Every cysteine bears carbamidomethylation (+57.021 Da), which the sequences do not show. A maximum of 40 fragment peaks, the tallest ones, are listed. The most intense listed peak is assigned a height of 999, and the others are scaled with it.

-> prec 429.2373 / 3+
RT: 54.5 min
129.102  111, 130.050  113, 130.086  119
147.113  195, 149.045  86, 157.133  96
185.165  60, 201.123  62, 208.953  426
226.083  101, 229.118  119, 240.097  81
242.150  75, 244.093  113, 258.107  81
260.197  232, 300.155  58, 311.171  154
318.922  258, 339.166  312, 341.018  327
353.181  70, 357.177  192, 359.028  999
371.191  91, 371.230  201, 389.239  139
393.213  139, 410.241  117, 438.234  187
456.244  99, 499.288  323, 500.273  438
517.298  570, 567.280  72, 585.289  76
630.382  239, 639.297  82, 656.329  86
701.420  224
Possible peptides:
1. ENLVEALQELK [99%]
Modifications: none | Chemical formula: C56H96N14O20 | Calculated monoisotopic mass: 1284.6925 Da | Share of listed intensity explained: 63% | Backbone bonds with an ion: 9 of 10 | Organism: Homo sapiens | Precursor neutral mass: 1284.690 Da
Fragment ions:
129.102  111 <y1-H2O>, 130.050  113 <unassigned>, 130.086  119 <y1-NH3>
147.113  195 <y1>, 149.045  86 <unassigned>, 157.133  96 <unassigned>
185.165  60 <unassigned>, 201.123  62 <internal VE-CO>, 208.953  426 <unassigned>
226.083  101 <b2-H2O>, 229.118  119 <internal VE>, 240.097  81 <internal QE-H2O>
242.150  75 <internal LQ>, 244.093  113 <b2>, 258.107  81 <internal QE>
260.197  232 <y2>, 300.155  58 <internal VEA>, 311.171  154 <unassigned>
318.922  258 <unassigned>, 339.166  312 <b3-H2O>, 341.018  327 <unassigned>
353.181  70 <internal LQE-H2O>, 357.177  192 <b3>, 359.028  999 <unassigned>
371.191  91 <internal LQE>, 371.230  201 <y3-H2O>, 389.239  139 <y3>
393.213  139 <unassigned>, 410.241  117 <unassigned>, 438.234  187 <b4-H2O>
456.244  99 <b4>, 499.288  323 <y4-H2O>, 500.273  438 <y4-NH3>
517.298  570 <y4>, 567.280  72 <b5-H2O>, 585.289  76 <b5>
630.382  239 <y5>, 639.297  82 <b6-NH3>, 656.329  86 <b6>
701.420  224 <y6>

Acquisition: The sample was prepared from Homo sapiens. Digestion: trypsin. Fragmented by HCD.